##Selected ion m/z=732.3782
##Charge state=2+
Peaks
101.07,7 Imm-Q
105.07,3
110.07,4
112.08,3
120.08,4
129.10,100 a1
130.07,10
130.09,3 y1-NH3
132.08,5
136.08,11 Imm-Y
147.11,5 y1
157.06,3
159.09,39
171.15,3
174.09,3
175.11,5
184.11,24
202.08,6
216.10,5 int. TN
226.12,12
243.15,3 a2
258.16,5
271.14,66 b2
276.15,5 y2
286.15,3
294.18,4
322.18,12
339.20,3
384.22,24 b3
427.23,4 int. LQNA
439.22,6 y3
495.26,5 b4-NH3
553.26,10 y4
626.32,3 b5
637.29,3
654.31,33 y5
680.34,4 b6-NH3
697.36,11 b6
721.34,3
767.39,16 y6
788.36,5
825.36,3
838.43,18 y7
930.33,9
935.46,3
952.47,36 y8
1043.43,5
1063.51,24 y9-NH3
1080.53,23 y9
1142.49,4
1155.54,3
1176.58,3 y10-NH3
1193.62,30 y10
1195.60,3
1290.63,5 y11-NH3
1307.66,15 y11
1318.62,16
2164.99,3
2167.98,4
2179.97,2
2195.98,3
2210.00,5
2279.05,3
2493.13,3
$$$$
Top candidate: (+57.02)-VNLQNAITNYEK
Probability: 75%
Close rivals: something unlisted - 25%
Observed mass: 1462.742 Da

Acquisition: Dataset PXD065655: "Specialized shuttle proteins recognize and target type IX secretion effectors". The biological material was derived from Flavobacterium johnsoniae. Sample details: strain: CJ1827 (streptomycin-resistant derivative of ATCC 17061); material: cell lysate; medium: Casitone Yeast Extract (CYE); extract: anti-GFP co-immunoprecipitation after DSSO cross-linking. The sample was digested using trypsin. Instrument: Q Exactive Plus. The peak lists were processed by MaxQuant, which moves fragments of known charge to their 1+ m/z.